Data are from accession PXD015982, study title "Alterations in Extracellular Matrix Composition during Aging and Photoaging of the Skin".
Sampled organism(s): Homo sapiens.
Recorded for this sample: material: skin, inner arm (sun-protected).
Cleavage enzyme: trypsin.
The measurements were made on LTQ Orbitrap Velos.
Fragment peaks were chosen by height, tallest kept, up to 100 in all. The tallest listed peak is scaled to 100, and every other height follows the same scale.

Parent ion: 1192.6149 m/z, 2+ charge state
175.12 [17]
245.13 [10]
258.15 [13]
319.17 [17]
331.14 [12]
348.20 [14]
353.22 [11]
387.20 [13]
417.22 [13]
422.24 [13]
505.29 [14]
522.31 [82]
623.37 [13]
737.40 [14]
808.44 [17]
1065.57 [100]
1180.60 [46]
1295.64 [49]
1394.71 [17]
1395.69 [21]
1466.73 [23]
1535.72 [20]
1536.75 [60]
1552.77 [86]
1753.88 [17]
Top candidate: LGLSFNSISAVDN[+0.9840]GSLANTPHLR (prob. 90%)
Molecular formula: C103H166N30O35 | Calculated mass: 2383.2132 Da | Mass error: +0.9 ppm | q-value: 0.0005 | Taxon: Homo sapiens | Neutral mass: 2383.215 Da
Peak assignments: {"y1": 175.12, "y4": 522.31, "y5": 623.37, "y6": 737.40, "y7": 808.44, "y10": 1065.57, "y11": 1180.60, "y12": 1295.64, "y13": 1394.71, "y15": 1552.77, "y4-NH3": 505.29, "y15-NH3": 1535.72, "b4-H2O": 353.22, "internal GLS": 258.15}